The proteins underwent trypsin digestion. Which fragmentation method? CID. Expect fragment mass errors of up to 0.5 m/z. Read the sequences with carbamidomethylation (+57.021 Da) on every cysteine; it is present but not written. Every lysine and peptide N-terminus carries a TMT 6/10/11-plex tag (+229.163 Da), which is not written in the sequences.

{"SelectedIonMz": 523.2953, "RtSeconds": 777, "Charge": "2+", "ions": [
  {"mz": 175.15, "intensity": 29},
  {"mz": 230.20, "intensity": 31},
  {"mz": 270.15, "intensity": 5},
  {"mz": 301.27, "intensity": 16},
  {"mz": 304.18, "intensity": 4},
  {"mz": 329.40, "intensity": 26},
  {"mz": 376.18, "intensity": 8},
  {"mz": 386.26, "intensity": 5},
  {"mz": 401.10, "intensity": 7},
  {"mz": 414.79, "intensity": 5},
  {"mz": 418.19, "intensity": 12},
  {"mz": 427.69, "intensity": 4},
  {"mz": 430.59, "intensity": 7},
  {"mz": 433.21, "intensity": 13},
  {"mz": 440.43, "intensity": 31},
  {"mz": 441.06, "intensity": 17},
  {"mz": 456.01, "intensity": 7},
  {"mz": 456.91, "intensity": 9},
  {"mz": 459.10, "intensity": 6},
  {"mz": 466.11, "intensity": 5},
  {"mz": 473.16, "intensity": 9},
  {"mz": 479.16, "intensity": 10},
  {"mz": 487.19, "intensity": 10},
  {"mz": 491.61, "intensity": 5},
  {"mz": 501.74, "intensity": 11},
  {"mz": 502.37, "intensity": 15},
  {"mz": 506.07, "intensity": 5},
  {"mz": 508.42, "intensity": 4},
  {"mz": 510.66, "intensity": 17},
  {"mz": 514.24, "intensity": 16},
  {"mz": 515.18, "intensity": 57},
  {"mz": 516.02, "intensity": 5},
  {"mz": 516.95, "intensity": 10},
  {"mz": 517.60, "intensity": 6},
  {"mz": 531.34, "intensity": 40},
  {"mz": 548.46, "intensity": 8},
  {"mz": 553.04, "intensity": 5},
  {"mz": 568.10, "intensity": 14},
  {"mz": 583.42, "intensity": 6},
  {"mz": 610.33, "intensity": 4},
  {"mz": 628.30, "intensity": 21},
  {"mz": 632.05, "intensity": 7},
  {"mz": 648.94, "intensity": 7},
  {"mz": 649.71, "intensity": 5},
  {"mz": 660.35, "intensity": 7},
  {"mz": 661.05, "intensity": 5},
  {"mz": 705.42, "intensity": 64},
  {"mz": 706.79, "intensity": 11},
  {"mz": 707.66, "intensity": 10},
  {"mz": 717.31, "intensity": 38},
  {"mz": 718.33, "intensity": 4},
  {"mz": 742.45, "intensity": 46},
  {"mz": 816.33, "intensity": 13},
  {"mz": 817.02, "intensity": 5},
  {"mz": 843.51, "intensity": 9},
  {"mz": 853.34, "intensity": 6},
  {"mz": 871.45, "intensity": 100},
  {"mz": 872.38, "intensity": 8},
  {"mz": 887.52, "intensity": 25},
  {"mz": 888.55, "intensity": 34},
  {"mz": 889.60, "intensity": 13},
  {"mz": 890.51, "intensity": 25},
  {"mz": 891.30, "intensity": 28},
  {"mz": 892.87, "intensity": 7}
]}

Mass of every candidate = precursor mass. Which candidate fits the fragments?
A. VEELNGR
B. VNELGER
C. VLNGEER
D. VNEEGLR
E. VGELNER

Candidate E: VGELNER.

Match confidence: 99%
Peak annotations:
* 175.15 = y1 +R
* 304.18 = y2 +E
* 418.19 = y3 +N
* 531.34 = y4 +L
* 660.35 = y5 +E
* 717.31 = y6 +G
* 386.26 = b2 +VG
* 628.30 = b4 +EL
* 742.45 = b5 +N
* 871.45 = b6 +E
* 401.10 = y3-NH3
* 610.33 = b4-H2O
* 301.27 = a1
* 487.19 = a3
* 843.51 = a6
* 718.33 = y6 isotope
* 872.38 = b6 isotope